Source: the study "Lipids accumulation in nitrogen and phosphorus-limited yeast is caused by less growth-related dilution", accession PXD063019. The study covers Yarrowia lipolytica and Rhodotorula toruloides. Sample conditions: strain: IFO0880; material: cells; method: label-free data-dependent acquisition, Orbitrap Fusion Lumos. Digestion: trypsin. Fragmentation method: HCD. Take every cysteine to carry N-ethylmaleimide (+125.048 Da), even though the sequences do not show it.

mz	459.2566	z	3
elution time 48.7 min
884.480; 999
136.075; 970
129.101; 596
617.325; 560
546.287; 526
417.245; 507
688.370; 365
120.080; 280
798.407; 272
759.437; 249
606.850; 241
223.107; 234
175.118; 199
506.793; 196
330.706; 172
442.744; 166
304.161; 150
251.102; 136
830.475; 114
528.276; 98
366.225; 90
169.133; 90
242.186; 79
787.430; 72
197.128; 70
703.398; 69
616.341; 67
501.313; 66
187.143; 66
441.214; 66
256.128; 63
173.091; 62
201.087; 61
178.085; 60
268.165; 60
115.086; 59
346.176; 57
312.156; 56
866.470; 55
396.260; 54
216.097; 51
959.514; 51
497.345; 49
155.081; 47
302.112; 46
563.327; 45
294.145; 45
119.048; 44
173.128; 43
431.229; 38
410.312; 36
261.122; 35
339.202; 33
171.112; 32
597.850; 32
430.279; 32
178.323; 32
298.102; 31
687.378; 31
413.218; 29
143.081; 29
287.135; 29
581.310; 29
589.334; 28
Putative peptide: YSLKPVAAELER
Estimated confidence: confident
Precursor mass error: -2.0 ppm
Matched intensity: 68%
Backbone bonds with an ion: 10 of 11
Neutral mass: 1374.748 Da
Peak annotations: 175.118 (y1), 304.161 (y2), 417.245 (y3), 546.287 (y4), 617.325 (y5), 787.430 (y7), 884.480 (y8), 442.744 (y8^2), 506.793 (y9^2), 606.850 (y11^2), 251.102 (b2), 589.334 (b5), 759.437 (b7), 830.475 (b8), 959.514 (b9), 287.135 (y2-17), 528.276 (y4-18), 866.470 (y8-18), 597.850 (y11-18^2), 346.176 (b3-18), 223.107 (a2), 115.086 (AA-28 internal), 143.081 (AA internal), 169.133 (PV-28 internal), 171.112 (VA internal), 173.091 (AE-28 internal), 197.128 (PV internal), 201.087 (AE internal), 242.186 (LK internal), 268.165 (PVA internal), 339.202 (PVAA internal), 396.260 (KPVA internal), 136.075 (Imm-Y)